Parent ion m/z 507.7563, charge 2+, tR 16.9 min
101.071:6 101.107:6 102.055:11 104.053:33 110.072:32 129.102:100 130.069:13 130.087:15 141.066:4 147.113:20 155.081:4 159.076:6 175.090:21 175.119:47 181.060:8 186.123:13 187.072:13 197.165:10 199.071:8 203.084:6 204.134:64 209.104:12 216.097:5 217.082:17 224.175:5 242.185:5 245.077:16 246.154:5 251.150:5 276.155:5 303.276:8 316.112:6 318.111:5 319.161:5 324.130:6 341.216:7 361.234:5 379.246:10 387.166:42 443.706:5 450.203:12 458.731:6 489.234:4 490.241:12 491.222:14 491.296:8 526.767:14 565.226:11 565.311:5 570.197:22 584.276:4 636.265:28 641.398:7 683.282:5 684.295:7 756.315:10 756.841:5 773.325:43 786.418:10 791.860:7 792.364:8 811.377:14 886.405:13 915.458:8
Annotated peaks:
mz,ion
147.113,y1
204.134,y2
319.161,y3
450.203,y4
565.226,y5
636.265,y6
773.325,y7
387.166,y7++
886.405,y8
443.706,y8++
242.185,b2
379.246,b3
565.311,b5
811.377,b7
129.102,y1-H2O
130.087,y1-NH3
186.123,y2-H2O
224.175,b2-H2O
361.234,b3-H2O
101.107,a1
159.076,int AD-CO
187.072,int AD
209.104,int HA
251.150,int IH
324.130,int HAD
104.053,imm M
110.072,imm H
Top candidate: KIHADMDGK
Match confidence: 0.99
PTMs: none; Precursor mass error: +1.6 ppm; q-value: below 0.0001; Organism: Homo sapiens
Looks chimeric with: MADEAGSEADHEGTHSTKR/4 at m/z 507.97, with y1 175.119, b2 203.084, b3 318.111, y4 491.296, y7 786.418, y8 915.458

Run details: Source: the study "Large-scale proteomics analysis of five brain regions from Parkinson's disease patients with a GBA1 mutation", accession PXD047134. Sample species: Homo sapiens. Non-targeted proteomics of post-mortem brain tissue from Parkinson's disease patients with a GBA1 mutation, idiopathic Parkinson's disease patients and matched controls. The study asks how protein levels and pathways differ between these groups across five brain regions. Tissue lysed in 5% SDS, S-Trap digestion with trypsin, nanoUPLC C18 (T3 HSS) 150 min gradient, Q Exactive HFX, data-dependent acquisition Top20. Conditions of this sample: material: brain tissue; clinical group: idiopathic Parkinson's disease. Digestion of the proteins employed trypsin. Fragment ions were generated by HCD.